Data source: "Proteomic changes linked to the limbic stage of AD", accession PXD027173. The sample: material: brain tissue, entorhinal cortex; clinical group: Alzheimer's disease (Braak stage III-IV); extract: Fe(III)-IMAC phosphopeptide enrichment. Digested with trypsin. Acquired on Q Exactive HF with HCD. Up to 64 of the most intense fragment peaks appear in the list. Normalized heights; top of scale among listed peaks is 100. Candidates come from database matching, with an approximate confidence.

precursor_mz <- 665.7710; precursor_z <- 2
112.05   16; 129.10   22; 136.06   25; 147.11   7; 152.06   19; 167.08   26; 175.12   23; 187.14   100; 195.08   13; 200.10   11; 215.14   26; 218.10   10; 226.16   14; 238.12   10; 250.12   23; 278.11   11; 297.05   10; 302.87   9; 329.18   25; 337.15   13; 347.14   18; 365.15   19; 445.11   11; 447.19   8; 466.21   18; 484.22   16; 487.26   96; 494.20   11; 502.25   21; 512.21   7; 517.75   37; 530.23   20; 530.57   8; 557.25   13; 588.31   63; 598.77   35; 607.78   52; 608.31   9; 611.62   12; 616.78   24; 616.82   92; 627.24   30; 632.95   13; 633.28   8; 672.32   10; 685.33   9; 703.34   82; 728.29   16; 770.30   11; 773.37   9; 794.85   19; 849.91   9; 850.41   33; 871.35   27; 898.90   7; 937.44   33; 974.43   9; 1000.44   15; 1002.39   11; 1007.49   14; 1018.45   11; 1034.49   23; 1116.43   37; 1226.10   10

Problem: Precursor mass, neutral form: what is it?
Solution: 1329.527 Da, i.e. (m/z − 1.00728) × 2.

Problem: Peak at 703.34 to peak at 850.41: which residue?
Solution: That is a gap of 147.07, so it matches phenylalanine (F) (residue mass 147.07).

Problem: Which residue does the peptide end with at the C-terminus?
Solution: The residue is arginine (R).

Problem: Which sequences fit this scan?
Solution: ES(ph)PSFDTPSQR
Reliability: 0.99

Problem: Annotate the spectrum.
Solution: y4 = 487.26, y6 = 703.34, y5 = 588.31, y9^2 = 517.75, y7 = 850.41, y8 = 937.44, prec-98^2 = 616.78, y1 = 175.12, y9 = 1034.49, b2 = 297.05, y6-18 = 685.33, int PSFD = 447.19

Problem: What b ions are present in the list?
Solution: b2.

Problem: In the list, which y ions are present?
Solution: y1, y4, y5, y6, y7, y8 and y9.

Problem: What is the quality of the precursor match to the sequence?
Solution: The calculated value is m/z 665.7692, and the resulting error is +2.7 ppm.